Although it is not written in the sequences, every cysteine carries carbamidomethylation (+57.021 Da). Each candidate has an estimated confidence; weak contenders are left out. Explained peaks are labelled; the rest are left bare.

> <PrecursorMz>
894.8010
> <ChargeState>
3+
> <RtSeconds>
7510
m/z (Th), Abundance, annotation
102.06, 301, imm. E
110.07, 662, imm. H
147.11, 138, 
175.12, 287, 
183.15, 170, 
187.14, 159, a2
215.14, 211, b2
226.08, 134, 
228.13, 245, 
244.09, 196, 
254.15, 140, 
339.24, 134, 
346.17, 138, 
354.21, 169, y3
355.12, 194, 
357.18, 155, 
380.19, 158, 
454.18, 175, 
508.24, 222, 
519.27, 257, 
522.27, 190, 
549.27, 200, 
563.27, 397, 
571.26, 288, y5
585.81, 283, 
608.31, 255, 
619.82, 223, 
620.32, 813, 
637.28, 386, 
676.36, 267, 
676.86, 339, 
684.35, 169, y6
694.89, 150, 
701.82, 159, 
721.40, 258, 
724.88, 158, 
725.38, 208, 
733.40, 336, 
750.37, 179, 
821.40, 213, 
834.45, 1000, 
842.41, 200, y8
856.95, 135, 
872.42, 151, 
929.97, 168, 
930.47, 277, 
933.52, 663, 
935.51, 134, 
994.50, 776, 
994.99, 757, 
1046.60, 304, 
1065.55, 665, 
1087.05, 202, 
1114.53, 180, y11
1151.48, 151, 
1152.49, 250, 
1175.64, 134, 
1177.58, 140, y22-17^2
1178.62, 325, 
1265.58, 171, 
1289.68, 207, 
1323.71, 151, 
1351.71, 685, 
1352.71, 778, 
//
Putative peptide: LTPFTIQENLNLALNSASAIGCHVV
Confidence: fairly high, 85%
PTMs: only the fixed ones
Explained intensity: 14%
Cleavages seen: 6 of 24
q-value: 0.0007
Species: Homo sapiens
Specificity: one end was not made by the enzyme

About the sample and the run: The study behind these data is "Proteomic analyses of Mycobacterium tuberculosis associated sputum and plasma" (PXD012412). Species listed for the study: Mycobacterium tuberculosis and Homo sapiens. Sample details: extract: FASP tryptic digest. enzyme=trypsin. The peptide ions were fragmented by HCD; the mass spectrometer was Q Exactive.